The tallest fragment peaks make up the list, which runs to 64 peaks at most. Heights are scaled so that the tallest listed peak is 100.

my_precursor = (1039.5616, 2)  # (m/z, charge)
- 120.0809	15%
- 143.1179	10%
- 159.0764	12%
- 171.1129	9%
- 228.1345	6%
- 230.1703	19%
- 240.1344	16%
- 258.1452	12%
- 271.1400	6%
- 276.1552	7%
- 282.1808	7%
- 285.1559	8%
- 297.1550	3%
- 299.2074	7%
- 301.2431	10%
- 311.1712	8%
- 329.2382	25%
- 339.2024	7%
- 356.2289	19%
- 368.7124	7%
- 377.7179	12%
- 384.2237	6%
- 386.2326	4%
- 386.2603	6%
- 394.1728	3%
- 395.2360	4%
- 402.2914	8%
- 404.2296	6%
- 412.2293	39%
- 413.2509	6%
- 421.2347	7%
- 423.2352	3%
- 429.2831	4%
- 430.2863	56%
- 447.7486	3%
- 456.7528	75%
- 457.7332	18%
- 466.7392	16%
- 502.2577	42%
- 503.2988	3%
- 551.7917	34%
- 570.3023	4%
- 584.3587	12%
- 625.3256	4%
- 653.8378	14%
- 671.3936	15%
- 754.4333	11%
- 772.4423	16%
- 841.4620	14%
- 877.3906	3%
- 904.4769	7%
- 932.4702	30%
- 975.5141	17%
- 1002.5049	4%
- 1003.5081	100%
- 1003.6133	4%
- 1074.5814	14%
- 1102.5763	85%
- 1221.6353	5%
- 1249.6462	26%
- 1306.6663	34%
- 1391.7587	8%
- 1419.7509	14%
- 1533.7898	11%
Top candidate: (tmt)-VTPGSTC(cam)AVFGLGGVGLSAV
Est. probability: 0.99
Molecular formula: C89[13C]4H153N22[15N]O28S
Calculated monoisotopic mass: 2077.1081 Da
Precursor mass error: +0.3 ppm
Observed mass: 2077.109 Da
Peptide ends: one end was not made by the enzyme
Order not shown by the fragments: P3-G4, V15-L17, S18-V20
Identified fragments: 120.08 = immonium F | 159.08 = int. SA | 171.11 = y2-H2O | 228.13 = int. GLG | 230.17 = cleaved tag | 258.15 = y3-H2O | 271.14 = int. GGVG | 276.16 = y3 | 285.16 = int. GLGG | 301.24 = a1 | 329.24 = b1 | 402.29 = a2 | 430.29 = b2 | 584.36 = b4 | 671.39 = b5 | 754.43 = b6-H2O | 772.44 = b6 | 904.48 = a7 | 932.47 = b7 | 975.51 = a8 | 1003.51 = b8 | 1074.58 = a9 | 1102.58 = b9 | 1249.65 = b10 | 1306.67 = b11 | 1391.76 = a12 | 1419.75 = b12 | 1533.79 = b14

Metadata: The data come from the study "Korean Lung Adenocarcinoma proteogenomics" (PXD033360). Sample source (organism): Homo sapiens. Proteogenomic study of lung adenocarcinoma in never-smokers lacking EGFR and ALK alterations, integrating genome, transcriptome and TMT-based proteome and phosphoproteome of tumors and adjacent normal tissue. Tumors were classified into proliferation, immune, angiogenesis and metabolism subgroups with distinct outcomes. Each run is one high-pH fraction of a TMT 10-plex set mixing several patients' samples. Sample conditions: material: lung tissue; clinical group: never-smoker lung adenocarcinoma without EGFR or ALK alteration; extract: tryptic peptides, high-pH reversed-phase fraction, global proteome; fraction: 17. Digest: trypsin. Tandem mass spectra were obtained on Q Exactive by means of HCD fragmentation.